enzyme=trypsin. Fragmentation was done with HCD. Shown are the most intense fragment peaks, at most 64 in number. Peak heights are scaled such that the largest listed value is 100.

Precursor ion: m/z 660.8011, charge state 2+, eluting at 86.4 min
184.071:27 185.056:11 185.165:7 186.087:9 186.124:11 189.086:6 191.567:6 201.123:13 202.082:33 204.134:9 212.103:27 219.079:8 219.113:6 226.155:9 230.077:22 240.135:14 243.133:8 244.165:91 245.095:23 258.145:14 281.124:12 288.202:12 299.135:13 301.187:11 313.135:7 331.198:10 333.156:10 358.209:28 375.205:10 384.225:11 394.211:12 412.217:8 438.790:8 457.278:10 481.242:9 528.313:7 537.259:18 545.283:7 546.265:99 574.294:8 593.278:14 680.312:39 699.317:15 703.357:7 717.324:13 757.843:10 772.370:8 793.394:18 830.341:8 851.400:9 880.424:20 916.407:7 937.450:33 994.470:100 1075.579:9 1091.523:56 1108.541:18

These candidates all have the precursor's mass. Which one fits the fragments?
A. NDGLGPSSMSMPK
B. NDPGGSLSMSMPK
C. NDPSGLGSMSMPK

B, i.e. NDPGGSLSMSMPK. Per candidate, the matched b and y ions number 7 for A, 11 for B and 8 for C.

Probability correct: 0.99
Ions assigned: 244.165: y(2); 375.205: y(3); 593.278: y(5); 680.312: y(6); 793.394: y(7); 880.424: y(8); 937.450: y(9); 994.470: y(10); 1091.523: y(11); 546.265: y(11)^2; 230.077: b(2); 226.155: y(2)-H2O; 537.259: y(11)-H2O^2; 202.082: a(2); 299.135: a(3); 201.123: internal-SL; 212.103: internal-PGG; 219.079: internal-SM; 240.135: internal-GSL-H2O; 258.145: internal-GSL; 412.217: internal-PGGSL